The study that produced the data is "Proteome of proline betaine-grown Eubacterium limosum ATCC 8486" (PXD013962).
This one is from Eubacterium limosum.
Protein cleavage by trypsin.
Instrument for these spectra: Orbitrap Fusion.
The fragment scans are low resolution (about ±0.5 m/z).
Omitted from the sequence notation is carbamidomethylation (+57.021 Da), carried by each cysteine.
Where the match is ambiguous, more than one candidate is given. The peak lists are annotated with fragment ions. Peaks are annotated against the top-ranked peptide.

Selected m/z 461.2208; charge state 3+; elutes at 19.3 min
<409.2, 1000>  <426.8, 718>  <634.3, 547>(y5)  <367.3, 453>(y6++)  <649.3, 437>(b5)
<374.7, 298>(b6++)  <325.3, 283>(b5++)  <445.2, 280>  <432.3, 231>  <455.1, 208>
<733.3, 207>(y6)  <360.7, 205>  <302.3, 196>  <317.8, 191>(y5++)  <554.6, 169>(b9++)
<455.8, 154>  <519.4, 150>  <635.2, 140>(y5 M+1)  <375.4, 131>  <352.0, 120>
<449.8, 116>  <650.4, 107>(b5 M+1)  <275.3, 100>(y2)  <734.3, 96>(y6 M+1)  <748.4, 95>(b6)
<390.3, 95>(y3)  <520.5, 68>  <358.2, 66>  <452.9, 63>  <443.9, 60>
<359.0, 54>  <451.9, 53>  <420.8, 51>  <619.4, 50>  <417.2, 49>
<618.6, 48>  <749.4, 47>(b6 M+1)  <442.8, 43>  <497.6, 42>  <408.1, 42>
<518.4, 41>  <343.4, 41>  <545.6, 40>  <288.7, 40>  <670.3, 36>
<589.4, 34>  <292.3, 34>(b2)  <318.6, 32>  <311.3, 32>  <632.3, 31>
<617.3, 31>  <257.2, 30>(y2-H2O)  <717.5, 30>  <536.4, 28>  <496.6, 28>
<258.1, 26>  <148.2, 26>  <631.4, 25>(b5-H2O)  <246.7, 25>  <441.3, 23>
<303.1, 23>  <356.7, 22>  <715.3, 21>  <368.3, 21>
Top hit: YKDIEVDEDQK
P(correct): 0.99
Lower-ranked matches: none in contention
Modified residues: none
Chemical formula: C59H92N14O24
Precursor error: -0.2 ppm
Bond coverage: 5 of 10
Measured neutral mass: 1380.641 Da